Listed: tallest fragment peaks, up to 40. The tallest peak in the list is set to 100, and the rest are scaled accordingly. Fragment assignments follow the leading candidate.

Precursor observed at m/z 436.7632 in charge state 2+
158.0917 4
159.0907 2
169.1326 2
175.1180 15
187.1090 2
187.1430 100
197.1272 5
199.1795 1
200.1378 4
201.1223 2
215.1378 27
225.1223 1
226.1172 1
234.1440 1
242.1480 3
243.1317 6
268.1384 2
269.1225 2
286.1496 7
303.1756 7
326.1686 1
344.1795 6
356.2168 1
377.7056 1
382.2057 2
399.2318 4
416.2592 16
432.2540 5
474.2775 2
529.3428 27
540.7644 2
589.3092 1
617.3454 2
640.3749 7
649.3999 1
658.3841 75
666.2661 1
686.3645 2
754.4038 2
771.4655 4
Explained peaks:
ion	m/z
y1	175.1180
y3	416.2592
y4	529.3428
y5	658.3841
y6	771.4655
b2	215.1378
b3	344.1795
y1-NH3	158.0917
y3-NH3	399.2318
y5-H2O	640.3749
b2-H2O	197.1272
b3-H2O	326.1686
a2	187.1430
internal IE-H2O	225.1223
internal IQ	242.1480
internal IE	243.1317
internal IEI	356.2168
Likeliest peptide: TIEIQIR
Confidence: very low
Not ruled out: TIELQLR (very low); TIELQIR (very low); TIEIIQR (very low)
Observed mass: 871.512 Da

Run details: Digestion was done with trypsin. Tandem mass spectra were obtained on Q Exactive.